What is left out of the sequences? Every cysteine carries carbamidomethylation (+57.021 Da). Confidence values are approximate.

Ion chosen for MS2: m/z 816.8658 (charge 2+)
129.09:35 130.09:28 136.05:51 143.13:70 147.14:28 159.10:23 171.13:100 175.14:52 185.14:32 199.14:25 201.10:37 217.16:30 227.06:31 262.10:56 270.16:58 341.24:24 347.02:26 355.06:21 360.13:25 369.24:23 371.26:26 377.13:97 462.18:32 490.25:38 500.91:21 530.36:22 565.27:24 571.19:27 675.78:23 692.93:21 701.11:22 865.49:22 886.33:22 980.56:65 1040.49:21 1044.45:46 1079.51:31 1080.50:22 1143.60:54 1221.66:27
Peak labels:
mz,ion
175.14,y1
1044.45,y8
1143.60,y9
262.10,b2
377.13,b3
490.25,b4
270.16,y2-H2O
360.13,b3-NH3
571.19,b5-H2O
462.18,a4
136.05,immonium Y
Possible sequences:
1. M[Oxidation]NDLVDTTEM[Oxidation]YLR 0.90
Precursor error: -0.0 ppm
Intensity explained: 37%
Measured neutral mass: 1631.717 Da
Order taken from the database: M1-N2, D6-L12

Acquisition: The sample was taken from Mycolicibacterium smegmatis. Sample conditions: material: whole cells; medium: Middlebrook 7H9; time: mid-exponential phase (OD600 0.8); genotype: nagA deletion mutant. Digestion of the proteins employed trypsin. Acquired on Orbitrap Fusion. Fragment m/z values are accurate only to about 0.5.